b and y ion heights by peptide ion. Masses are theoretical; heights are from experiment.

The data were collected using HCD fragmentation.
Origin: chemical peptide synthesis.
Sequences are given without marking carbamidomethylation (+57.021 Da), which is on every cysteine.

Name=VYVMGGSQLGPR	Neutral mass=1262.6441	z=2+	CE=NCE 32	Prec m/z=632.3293
MZ           Height       ion
175.119      216          y1
263.139      10000        b2
272.172      379          y2
329.188      851          y6(2+)
329.193      851          y3
362.207      2489         b3
442.277      461          y4
451.729      412          y9(2+)
501.263      138          y10(2+)
570.336      262          y5
657.368      452          y6
714.389      1611         y7
771.411      8911         y8
902.451      9209         y9
1001.520     5425         y10
1164.583     385          y11

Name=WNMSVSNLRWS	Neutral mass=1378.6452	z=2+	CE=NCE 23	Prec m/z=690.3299
MZ           Height       ion
106.050      305          y1
292.129      2161         y2
301.130      9121         b2
432.170      2700         b3
448.230      2573         y3
519.202      1279         b4
540.269      1746         y9(2+)
544.769      897          b9(2+)
561.314      1404         y4
597.290      599          y10(2+)
618.270      1028         b5
637.809      2556         b10(2+)
675.357      1783         y5
705.302      344          b6
762.389      10000        y6
819.345      374          b7
861.458      3601         y7
932.429      511          b8
948.490      7676         y8
1079.530     7700         y9
1088.531     2018         b9
1193.573     1442         y10

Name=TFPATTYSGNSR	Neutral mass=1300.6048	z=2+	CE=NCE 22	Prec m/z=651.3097
MZ           Height       ion
175.119      9            y1
249.123      595          b2
262.151      16           y2
346.176      55           b3
376.194      10           y3
417.213      71           b4
433.215      88           y4
443.207      24           y8(2+)
520.247      229          y5
527.252      10000        y10(2+)
600.786      159          y11(2+)
619.309      34           b6
683.311      273          y6
782.372      23           b7
784.358      271          y7
869.404      13           b8
885.406      407          y8
956.443      177          y9
1053.496     1394         y10

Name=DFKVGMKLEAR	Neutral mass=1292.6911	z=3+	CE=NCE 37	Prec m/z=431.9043
MZ           Height       ion
175.119      10000        y1
246.156      5557         y2
263.103      307          b2
308.692      894          y5(2+)
375.199      4490         y3
402.723      2041         y7(2+)
452.258      2036         y8(2+)
488.283      6860         y4
490.266      516          b4
516.305      1284         y9(2+)
547.287      779          b5
616.378      2480         y5
747.418      486          y6
804.440      3293         y7
806.423      483          b7
903.508      1225         y8

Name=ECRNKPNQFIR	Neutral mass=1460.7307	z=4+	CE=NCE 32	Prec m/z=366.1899
MZ           Height       ion
175.119      10000        y1
218.139      205          y3(2+)
288.203      9375         y2
393.190      129          b6(2+)
435.271      3813         y3
444.903      399          y10(3+)
450.211      751          b7(2+)
560.225      551          b4
563.330      526          y4
644.317      123          b10(2+)
677.373      272          y5
688.320      403          b5

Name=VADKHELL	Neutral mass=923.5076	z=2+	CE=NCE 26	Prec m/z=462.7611
MZ           Height       ion
132.102      1746         y1
171.113      3315         b2
245.186      2026         y2
276.150      151          b5(2+)
286.140      576          b3
320.195      260          y5(2+)
340.672      3425         b6(2+)
377.708      1183         y6(2+)
397.214      10000        b7(2+)
413.227      6035         y7(2+)
414.235      282          b4
511.287      1241         y4
551.294      622          b5
639.382      1298         y5
680.336      5005         b6
754.409      6089         y6
793.420      1914         b7
825.446      5386         y7

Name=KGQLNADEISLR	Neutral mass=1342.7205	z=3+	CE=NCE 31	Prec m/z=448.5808
MZ           Height       ion
175.119      2421         y1
186.124      281          b2
188.121      101          y3(2+)
244.663      117          y4(2+)
271.158      98           b5(2+)
288.203      1000         y2
306.677      297          b6(2+)
314.182      1055         b3
375.235      10000        y3
427.266      1392         b4
488.319      5122         y4
541.309      1021         b5
612.346      1086         b6
617.362      3032         y5
727.373      1896         b7
732.389      1770         y6
803.426      658          y7
856.416      2029         b8